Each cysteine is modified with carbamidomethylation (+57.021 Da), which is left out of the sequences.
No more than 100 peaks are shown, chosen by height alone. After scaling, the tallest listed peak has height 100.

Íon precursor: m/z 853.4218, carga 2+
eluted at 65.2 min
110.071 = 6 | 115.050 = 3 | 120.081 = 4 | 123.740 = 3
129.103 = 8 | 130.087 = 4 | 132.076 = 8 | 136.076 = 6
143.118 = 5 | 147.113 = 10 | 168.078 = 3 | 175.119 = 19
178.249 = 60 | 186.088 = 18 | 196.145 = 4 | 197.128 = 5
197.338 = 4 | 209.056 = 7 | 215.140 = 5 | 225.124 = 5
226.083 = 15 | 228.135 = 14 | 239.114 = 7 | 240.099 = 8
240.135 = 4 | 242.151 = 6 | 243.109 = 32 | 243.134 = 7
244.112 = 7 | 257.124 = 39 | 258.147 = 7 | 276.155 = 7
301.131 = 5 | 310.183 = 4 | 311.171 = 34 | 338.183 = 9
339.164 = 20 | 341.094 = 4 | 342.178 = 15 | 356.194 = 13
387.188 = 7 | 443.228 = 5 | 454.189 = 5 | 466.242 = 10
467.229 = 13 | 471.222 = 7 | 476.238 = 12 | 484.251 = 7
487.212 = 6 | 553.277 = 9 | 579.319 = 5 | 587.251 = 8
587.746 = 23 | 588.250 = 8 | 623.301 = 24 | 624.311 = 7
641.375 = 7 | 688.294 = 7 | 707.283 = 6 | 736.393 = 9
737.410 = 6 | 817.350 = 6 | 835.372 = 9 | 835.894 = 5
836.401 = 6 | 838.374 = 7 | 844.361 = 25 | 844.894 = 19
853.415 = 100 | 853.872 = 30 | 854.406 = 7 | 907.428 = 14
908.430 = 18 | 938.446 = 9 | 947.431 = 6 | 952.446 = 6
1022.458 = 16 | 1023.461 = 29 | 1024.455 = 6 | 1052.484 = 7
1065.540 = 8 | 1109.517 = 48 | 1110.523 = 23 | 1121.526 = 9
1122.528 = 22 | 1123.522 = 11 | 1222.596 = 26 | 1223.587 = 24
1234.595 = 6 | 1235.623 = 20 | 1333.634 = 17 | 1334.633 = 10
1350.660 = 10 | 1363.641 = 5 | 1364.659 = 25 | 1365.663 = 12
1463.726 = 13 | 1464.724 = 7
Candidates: {"QGAVQIGNSDIFAEEK": "very strong, 99%"}
Modifications: none
Chemical formula: C73H116N20O27
Calculated mass: 1704.8319 Da
Error: -1.7 ppm
Intensity explained: 34%
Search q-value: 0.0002
Fragment annotation: 1109.517 [y10], 257.124 [b3], 1222.596 [y11], 623.301 [y5], 1110.523 [y10 M+1], 339.164 [b4-NH3], 186.088 [b2], 1333.634 [y12-NH3], 228.135 [internal-GAV], 356.194 [b4], 467.229 [b5-NH3], 476.238 [y4], 1334.633 [y12-NH3 M+1], 147.113 [y1], 1350.660 [y12], 466.242 [b5-H2O], 338.183 [b4-H2O], 736.393 [y6], 938.446 [y8], 1065.540 [b11-H2O], 129.103 [y1-H2O], 240.099 [b3-NH3], 276.155 [y2], 387.188 [y3-H2O], 239.114 [b3-H2O], 258.147 [y2-H2O], 1052.484 [y9], 624.311 [y5 M+1], 484.251 [b5], 952.446 [b10-H2O], 579.319 [b6-H2O], 130.087 [y1-NH3], 120.081 [imm. F], 168.078 [b2-H2O]

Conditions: Species: Moorella thermoacetica ATCC 39073. Experimental condition: strain: ATCC 39073. Digestion protease: trypsin. Spectra were recorded on Orbitrap Fusion Lumos using HCD fragmentation.